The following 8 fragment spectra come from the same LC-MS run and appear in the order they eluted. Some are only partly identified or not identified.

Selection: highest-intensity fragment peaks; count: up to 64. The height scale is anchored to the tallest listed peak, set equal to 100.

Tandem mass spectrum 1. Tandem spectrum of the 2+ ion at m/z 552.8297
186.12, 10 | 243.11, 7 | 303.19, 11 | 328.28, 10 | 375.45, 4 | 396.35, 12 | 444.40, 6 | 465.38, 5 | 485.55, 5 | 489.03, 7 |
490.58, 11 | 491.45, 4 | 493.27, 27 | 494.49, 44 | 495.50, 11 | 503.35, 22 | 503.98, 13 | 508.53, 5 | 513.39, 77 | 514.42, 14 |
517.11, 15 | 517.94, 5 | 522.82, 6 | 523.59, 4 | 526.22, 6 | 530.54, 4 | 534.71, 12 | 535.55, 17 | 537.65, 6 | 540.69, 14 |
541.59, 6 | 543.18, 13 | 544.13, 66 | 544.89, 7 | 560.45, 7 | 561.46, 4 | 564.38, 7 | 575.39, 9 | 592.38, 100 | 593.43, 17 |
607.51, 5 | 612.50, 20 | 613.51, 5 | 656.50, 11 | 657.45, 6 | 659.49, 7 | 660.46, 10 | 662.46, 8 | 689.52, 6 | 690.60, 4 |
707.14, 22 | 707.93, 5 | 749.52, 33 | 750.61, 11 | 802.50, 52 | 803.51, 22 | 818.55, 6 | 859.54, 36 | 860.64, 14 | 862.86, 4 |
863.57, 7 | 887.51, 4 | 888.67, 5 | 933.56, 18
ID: AGNIHVPIGKV
Probability: 99%
Alternatives: none in contention
Assignments:
186.12, 10 unassigned | 243.11, 7 b3 | 303.19, 11 y3 | 328.28, 10 a4 | 375.45, 4 y7++ | 396.35, 12 unassigned | 444.40, 6 unassigned | 465.38, 5 a5 | 485.55, 5 unassigned | 489.03, 7 y9++ |
490.58, 11 unassigned | 491.45, 4 unassigned | 493.27, 27 b5 | 494.49, 44 b10++ | 495.50, 11 unassigned | 503.35, 22 unassigned | 503.98, 13 unassigned | 508.53, 5 unassigned | 513.39, 77 y5 | 514.42, 14 y5 iso1 |
517.11, 15 unassigned | 517.94, 5 unassigned | 522.82, 6 unassigned | 523.59, 4 unassigned | 526.22, 6 unassigned | 530.54, 4 unassigned | 534.71, 12 unassigned | 535.55, 17 unassigned | 537.65, 6 unassigned | 540.69, 14 unassigned |
541.59, 6 unassigned | 543.18, 13 unassigned | 544.13, 66 p-H2O++ | 544.89, 7 unassigned | 560.45, 7 unassigned | 561.46, 4 unassigned | 564.38, 7 a6 | 575.39, 9 b6-NH3 | 592.38, 100 b6 | 593.43, 17 b6 iso1 |
607.51, 5 unassigned | 612.50, 20 y6 | 613.51, 5 y6 iso1 | 656.50, 11 unassigned | 657.45, 6 unassigned | 659.49, 7 unassigned | 660.46, 10 unassigned | 662.46, 8 unassigned | 689.52, 6 b7 | 690.60, 4 unassigned |
707.14, 22 unassigned | 707.93, 5 unassigned | 749.52, 33 y7 | 750.61, 11 y7 iso1 | 802.50, 52 b8 | 803.51, 22 b8 iso1 | 818.55, 6 unassigned | 859.54, 36 b9 | 860.64, 14 b9 iso1 | 862.86, 4 unassigned |
863.57, 7 unassigned | 887.51, 4 unassigned | 888.67, 5 unassigned | 933.56, 18 unassigned

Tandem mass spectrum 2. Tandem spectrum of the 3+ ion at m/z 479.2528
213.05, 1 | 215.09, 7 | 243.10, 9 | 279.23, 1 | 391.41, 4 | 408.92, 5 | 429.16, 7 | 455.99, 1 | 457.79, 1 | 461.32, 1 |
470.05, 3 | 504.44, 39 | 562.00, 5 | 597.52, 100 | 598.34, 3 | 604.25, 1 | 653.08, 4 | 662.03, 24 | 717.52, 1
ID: LEADPEYRTTLK
Probability: 99%
Alternatives: none in contention
Assignments:
213.05, 1 unassigned | 215.09, 7 unassigned | 243.10, 9 b2 | 279.23, 1 unassigned | 391.41, 4 y6++ | 408.92, 5 unassigned | 429.16, 7 b4 | 455.99, 1 unassigned | 457.79, 1 unassigned | 461.32, 1 unassigned |
470.05, 3 unassigned | 504.44, 39 y8++ | 562.00, 5 y9++ | 597.52, 100 y10++ | 598.34, 3 unassigned | 604.25, 1 unassigned | 653.08, 4 y11-H2O++ | 662.03, 24 y11++ | 717.52, 1 unassigned

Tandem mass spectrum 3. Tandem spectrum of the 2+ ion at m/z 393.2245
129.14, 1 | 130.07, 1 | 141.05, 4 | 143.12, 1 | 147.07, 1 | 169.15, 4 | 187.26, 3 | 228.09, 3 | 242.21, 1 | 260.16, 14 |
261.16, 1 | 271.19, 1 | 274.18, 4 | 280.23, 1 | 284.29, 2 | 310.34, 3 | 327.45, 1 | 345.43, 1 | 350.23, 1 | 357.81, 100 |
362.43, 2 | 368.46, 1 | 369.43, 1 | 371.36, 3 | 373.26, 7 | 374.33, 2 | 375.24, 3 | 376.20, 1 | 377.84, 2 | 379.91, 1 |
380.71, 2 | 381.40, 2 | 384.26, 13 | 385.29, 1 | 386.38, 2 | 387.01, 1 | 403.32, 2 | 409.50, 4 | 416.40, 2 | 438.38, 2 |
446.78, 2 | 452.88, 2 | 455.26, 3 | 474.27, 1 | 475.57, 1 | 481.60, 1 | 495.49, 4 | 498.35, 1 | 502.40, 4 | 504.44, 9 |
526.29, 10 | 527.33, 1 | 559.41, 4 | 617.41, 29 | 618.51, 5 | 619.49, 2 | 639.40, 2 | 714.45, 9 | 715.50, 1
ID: APDLELK
Probability: 98%
Alternatives: none in contention
Assignments:
129.14, 1 unassigned | 130.07, 1 unassigned | 141.05, 4 a2 | 143.12, 1 unassigned | 147.07, 1 unassigned | 169.15, 4 b2 | 187.26, 3 unassigned | 228.09, 3 unassigned | 242.21, 1 unassigned | 260.16, 14 y2 |
261.16, 1 unassigned | 271.19, 1 unassigned | 274.18, 4 unassigned | 280.23, 1 unassigned | 284.29, 2 b3 | 310.34, 3 unassigned | 327.45, 1 unassigned | 345.43, 1 unassigned | 350.23, 1 unassigned | 357.81, 100 y6++ |
362.43, 2 unassigned | 368.46, 1 unassigned | 369.43, 1 unassigned | 371.36, 3 y3-H2O | 373.26, 7 unassigned | 374.33, 2 unassigned | 375.24, 3 unassigned | 376.20, 1 unassigned | 377.84, 2 unassigned | 379.91, 1 unassigned |
380.71, 2 unassigned | 381.40, 2 unassigned | 384.26, 13 p-H2O++ | 385.29, 1 unassigned | 386.38, 2 unassigned | 387.01, 1 unassigned | 403.32, 2 unassigned | 409.50, 4 unassigned | 416.40, 2 unassigned | 438.38, 2 unassigned |
446.78, 2 unassigned | 452.88, 2 unassigned | 455.26, 3 unassigned | 474.27, 1 unassigned | 475.57, 1 unassigned | 481.60, 1 unassigned | 495.49, 4 unassigned | 498.35, 1 unassigned | 502.40, 4 y4 | 504.44, 9 unassigned |
526.29, 10 b5 | 527.33, 1 b5 iso1 | 559.41, 4 unassigned | 617.41, 29 y5 | 618.51, 5 y5 iso1 | 619.49, 2 unassigned | 639.40, 2 unassigned | 714.45, 9 y6 | 715.50, 1 y6 iso1

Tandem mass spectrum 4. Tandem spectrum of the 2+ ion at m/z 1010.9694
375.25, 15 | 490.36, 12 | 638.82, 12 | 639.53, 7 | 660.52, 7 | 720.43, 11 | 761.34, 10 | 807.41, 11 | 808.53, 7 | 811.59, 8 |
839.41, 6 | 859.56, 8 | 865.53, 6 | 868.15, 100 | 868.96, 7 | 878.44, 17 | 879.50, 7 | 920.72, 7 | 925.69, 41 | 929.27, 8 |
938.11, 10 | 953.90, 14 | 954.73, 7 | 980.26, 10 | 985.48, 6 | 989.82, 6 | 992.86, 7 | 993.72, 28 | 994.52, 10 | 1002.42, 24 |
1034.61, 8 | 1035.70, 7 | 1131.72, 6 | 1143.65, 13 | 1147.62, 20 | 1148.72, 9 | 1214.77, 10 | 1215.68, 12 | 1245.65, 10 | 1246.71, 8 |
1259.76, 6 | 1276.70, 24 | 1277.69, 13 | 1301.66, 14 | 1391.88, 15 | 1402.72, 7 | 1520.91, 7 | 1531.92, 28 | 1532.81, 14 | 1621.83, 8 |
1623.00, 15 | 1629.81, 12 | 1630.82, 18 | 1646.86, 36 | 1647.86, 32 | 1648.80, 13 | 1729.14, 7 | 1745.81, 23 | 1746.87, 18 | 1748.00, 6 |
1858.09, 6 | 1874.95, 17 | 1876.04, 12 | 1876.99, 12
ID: NGDITEDELRASTEDVQ(deam)K
Probability: 95%
Alternatives: none in contention
Assignments:
375.25, 15 y3 | 490.36, 12 y4 | 638.82, 12 y11++ | 639.53, 7 unassigned | 660.52, 7 unassigned | 720.43, 11 y6 | 761.34, 10 unassigned | 807.41, 11 y7 | 808.53, 7 y7 iso1 | 811.59, 8 y14++ |
839.41, 6 unassigned | 859.56, 8 unassigned | 865.53, 6 unassigned | 868.15, 100 y15++ | 868.96, 7 unassigned | 878.44, 17 y8 | 879.50, 7 y8 iso1 | 920.72, 7 unassigned | 925.69, 41 y16++ | 929.27, 8 unassigned |
938.11, 10 b17++ | 953.90, 14 y17++ | 954.73, 7 unassigned | 980.26, 10 unassigned | 985.48, 6 unassigned | 989.82, 6 unassigned | 992.86, 7 unassigned | 993.72, 28 unassigned | 994.52, 10 unassigned | 1002.42, 24 unassigned |
1034.61, 8 y9 | 1035.70, 7 unassigned | 1131.72, 6 unassigned | 1143.65, 13 b10 | 1147.62, 20 y10 | 1148.72, 9 y10 iso1 | 1214.77, 10 b11 | 1215.68, 12 unassigned | 1245.65, 10 unassigned | 1246.71, 8 unassigned |
1259.76, 6 y11-NH3 | 1276.70, 24 y11 | 1277.69, 13 y11 iso1 | 1301.66, 14 b12 | 1391.88, 15 y12 | 1402.72, 7 b13 | 1520.91, 7 y13 | 1531.92, 28 unassigned | 1532.81, 14 unassigned | 1621.83, 8 y14 |
1623.00, 15 unassigned | 1629.81, 12 b15-NH3 | 1630.82, 18 unassigned | 1646.86, 36 b15 | 1647.86, 32 b15 iso1 | 1648.80, 13 unassigned | 1729.14, 7 unassigned | 1745.81, 23 b16 | 1746.87, 18 b16 iso1 | 1748.00, 6 unassigned |
1858.09, 6 unassigned | 1874.95, 17 b17 | 1876.04, 12 b17 iso1 | 1876.99, 12 unassigned

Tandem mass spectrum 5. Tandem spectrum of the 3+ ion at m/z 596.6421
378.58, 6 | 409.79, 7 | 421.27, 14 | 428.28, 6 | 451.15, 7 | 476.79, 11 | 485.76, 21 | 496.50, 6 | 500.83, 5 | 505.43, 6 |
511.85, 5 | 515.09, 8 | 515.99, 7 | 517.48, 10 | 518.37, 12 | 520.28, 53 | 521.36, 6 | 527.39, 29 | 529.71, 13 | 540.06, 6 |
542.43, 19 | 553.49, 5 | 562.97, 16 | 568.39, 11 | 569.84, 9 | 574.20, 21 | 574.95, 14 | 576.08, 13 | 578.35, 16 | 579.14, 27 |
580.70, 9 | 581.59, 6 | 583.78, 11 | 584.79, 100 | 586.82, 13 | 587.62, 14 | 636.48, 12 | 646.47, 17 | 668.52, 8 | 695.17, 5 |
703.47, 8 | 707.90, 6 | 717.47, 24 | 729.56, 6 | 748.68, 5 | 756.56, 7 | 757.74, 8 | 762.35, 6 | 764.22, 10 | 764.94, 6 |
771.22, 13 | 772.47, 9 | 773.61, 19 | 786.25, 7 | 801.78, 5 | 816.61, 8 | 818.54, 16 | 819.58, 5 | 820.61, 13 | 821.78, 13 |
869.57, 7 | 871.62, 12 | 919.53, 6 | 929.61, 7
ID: (cam)-ANEIRDLTTAEIEQK
Probability: 45%
Alternatives: ANEIRD(cam)LTTAEIEQK [15%]; ANE(cam)IRDLTTAEIEQK [10%]; other [30%]
Same sequence; the site is what is uncertain.
Assignments (best match):
378.58, 6 unassigned | 409.79, 7 y7++ | 421.27, 14 unassigned | 428.28, 6 unassigned | 451.15, 7 unassigned | 476.79, 11 unassigned | 485.76, 21 b8++ | 496.50, 6 unassigned | 500.83, 5 unassigned | 505.43, 6 unassigned |
511.85, 5 unassigned | 515.09, 8 unassigned | 515.99, 7 unassigned | 517.48, 10 y4 | 518.37, 12 unassigned | 520.28, 53 unassigned | 521.36, 6 unassigned | 527.39, 29 unassigned | 529.71, 13 unassigned | 540.06, 6 unassigned |
542.43, 19 unassigned | 553.49, 5 unassigned | 562.97, 16 unassigned | 568.39, 11 unassigned | 569.84, 9 unassigned | 574.20, 21 unassigned | 574.95, 14 unassigned | 576.08, 13 unassigned | 578.35, 16 unassigned | 579.14, 27 unassigned |
580.70, 9 unassigned | 581.59, 6 unassigned | 583.78, 11 unassigned | 584.79, 100 unassigned | 586.82, 13 unassigned | 587.62, 14 unassigned | 636.48, 12 b11++ | 646.47, 17 y5 | 668.52, 8 unassigned | 695.17, 5 unassigned |
703.47, 8 unassigned | 707.90, 6 unassigned | 717.47, 24 y6 | 729.56, 6 unassigned | 748.68, 5 unassigned | 756.56, 7 b6 | 757.74, 8 unassigned | 762.35, 6 unassigned | 764.22, 10 unassigned | 764.94, 6 unassigned |
771.22, 13 unassigned | 772.47, 9 unassigned | 773.61, 19 y13++ | 786.25, 7 unassigned | 801.78, 5 unassigned | 816.61, 8 unassigned | 818.54, 16 y7 | 819.58, 5 y7 iso1 | 820.61, 13 unassigned | 821.78, 13 b14++ or y14-H2O++ |
869.57, 7 b7 | 871.62, 12 unassigned | 919.53, 6 y8 | 929.61, 7 unassigned

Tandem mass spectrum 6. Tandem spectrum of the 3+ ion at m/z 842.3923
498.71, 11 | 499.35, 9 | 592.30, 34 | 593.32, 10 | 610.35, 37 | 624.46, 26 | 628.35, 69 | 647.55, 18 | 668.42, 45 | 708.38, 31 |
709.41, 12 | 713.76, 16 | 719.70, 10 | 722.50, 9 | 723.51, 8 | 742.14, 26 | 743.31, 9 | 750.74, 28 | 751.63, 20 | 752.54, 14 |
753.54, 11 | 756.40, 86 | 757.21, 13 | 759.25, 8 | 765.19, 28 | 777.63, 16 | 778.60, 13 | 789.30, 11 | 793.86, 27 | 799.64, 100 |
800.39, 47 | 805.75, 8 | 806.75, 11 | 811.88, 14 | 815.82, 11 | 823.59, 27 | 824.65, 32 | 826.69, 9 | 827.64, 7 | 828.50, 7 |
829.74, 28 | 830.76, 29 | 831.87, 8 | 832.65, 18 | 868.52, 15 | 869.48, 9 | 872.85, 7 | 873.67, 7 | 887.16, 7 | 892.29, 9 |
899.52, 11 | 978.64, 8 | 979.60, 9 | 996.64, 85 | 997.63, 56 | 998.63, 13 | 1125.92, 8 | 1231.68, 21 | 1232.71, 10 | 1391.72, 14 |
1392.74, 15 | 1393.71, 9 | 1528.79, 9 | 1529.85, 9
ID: no confident match

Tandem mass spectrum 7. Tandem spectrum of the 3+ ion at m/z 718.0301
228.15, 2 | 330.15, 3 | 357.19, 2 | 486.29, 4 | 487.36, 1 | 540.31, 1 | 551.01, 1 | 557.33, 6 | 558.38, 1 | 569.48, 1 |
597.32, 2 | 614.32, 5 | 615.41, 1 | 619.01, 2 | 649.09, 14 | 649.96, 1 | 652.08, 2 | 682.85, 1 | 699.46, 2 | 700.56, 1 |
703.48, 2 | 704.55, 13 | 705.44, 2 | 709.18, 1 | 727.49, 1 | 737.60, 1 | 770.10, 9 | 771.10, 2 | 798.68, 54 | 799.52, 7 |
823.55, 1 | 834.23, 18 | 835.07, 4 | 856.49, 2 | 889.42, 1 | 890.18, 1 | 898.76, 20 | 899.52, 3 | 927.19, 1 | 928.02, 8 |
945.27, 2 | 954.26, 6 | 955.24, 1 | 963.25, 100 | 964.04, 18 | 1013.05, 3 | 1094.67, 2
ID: (cam)-AVEEAGIEPVDRPEIDVEK
Probability: 70%
Alternatives: other [30%]
Assignments:
228.15, 2 b2 | 330.15, 3 unassigned | 357.19, 2 b3 | 486.29, 4 b4 | 487.36, 1 b4 iso1 | 540.31, 1 unassigned | 551.01, 1 unassigned | 557.33, 6 b5 | 558.38, 1 b5 iso1 | 569.48, 1 unassigned |
597.32, 2 b6-NH3 | 614.32, 5 b6 | 615.41, 1 b6 iso1 | 619.01, 2 unassigned | 649.09, 14 y11++ | 649.96, 1 unassigned | 652.08, 2 unassigned | 682.85, 1 unassigned | 699.46, 2 unassigned | 700.56, 1 unassigned |
703.48, 2 unassigned | 704.55, 13 y12-H2O++ | 705.44, 2 unassigned | 709.18, 1 unassigned | 727.49, 1 unassigned | 737.60, 1 unassigned | 770.10, 9 y13++ | 771.10, 2 unassigned | 798.68, 54 y14++ | 799.52, 7 unassigned |
823.55, 1 unassigned | 834.23, 18 y15++ | 835.07, 4 unassigned | 856.49, 2 unassigned | 889.42, 1 unassigned | 890.18, 1 unassigned | 898.76, 20 y16++ | 899.52, 3 unassigned | 927.19, 1 unassigned | 928.02, 8 unassigned |
945.27, 2 unassigned | 954.26, 6 y17-H2O++ | 955.24, 1 unassigned | 963.25, 100 y17++ | 964.04, 18 unassigned | 1013.05, 3 unassigned | 1094.67, 2 unassigned

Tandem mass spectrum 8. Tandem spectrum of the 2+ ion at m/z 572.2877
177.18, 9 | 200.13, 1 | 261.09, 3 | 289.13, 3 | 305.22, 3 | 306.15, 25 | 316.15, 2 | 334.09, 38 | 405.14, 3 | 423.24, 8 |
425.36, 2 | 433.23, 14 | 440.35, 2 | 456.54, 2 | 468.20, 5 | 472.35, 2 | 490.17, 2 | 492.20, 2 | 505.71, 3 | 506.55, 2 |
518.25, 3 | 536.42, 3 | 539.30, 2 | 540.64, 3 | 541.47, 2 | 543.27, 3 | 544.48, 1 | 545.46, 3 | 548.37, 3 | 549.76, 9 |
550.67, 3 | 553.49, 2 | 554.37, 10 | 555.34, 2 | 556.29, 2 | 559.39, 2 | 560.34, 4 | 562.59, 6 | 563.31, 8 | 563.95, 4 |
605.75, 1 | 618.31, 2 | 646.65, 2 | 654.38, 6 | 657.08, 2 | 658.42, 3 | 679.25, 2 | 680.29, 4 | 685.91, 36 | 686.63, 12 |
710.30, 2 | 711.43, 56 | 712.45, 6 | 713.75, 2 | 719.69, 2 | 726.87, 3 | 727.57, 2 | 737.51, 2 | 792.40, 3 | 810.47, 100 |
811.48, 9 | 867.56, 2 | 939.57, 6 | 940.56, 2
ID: (cam)-FEVGSVYTGK
Probability: 75%
Alternatives: FE(cam)VGSVYTGK [10%]; other [15%]
Same sequence; the site is what is uncertain.
Assignments (best match):
177.18, 9 a1 | 200.13, 1 unassigned | 261.09, 3 unassigned | 289.13, 3 unassigned | 305.22, 3 y3 | 306.15, 25 a2 | 316.15, 2 b2-H2O | 334.09, 38 b2 | 405.14, 3 unassigned | 423.24, 8 unassigned |
425.36, 2 unassigned | 433.23, 14 b3 | 440.35, 2 unassigned | 456.54, 2 unassigned | 468.20, 5 y4 | 472.35, 2 unassigned | 490.17, 2 b4 | 492.20, 2 unassigned | 505.71, 3 unassigned | 506.55, 2 unassigned |
518.25, 3 unassigned | 536.42, 3 unassigned | 539.30, 2 unassigned | 540.64, 3 unassigned | 541.47, 2 unassigned | 543.27, 3 unassigned | 544.48, 1 unassigned | 545.46, 3 unassigned | 548.37, 3 unassigned | 549.76, 9 unassigned |
550.67, 3 unassigned | 553.49, 2 unassigned | 554.37, 10 unassigned | 555.34, 2 unassigned | 556.29, 2 unassigned | 559.39, 2 unassigned | 560.34, 4 unassigned | 562.59, 6 unassigned | 563.31, 8 p-H2O++ | 563.95, 4 unassigned |
605.75, 1 unassigned | 618.31, 2 unassigned | 646.65, 2 unassigned | 654.38, 6 y6 | 657.08, 2 unassigned | 658.42, 3 b6-H2O | 679.25, 2 unassigned | 680.29, 4 unassigned | 685.91, 36 unassigned | 686.63, 12 unassigned |
710.30, 2 unassigned | 711.43, 56 y7 | 712.45, 6 y7 iso1 | 713.75, 2 unassigned | 719.69, 2 unassigned | 726.87, 3 unassigned | 727.57, 2 unassigned | 737.51, 2 unassigned | 792.40, 3 y8-H2O | 810.47, 100 y8 |
811.48, 9 y8 iso1 | 867.56, 2 unassigned | 939.57, 6 y9 | 940.56, 2 unassigned

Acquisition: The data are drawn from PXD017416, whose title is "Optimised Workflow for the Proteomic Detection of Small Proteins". The biological material was derived from Bacillus subtilis subsp. subtilis str. 168. Conditions of this sample: strain: 168 trp+; material: cells (intracellular proteins); extract: Lys-C digest; method: LTQ Orbitrap Elite, CID. Precursors were fragmented using CID. Low-resolution MS/MS; allow 0.5 m/z on fragment masses.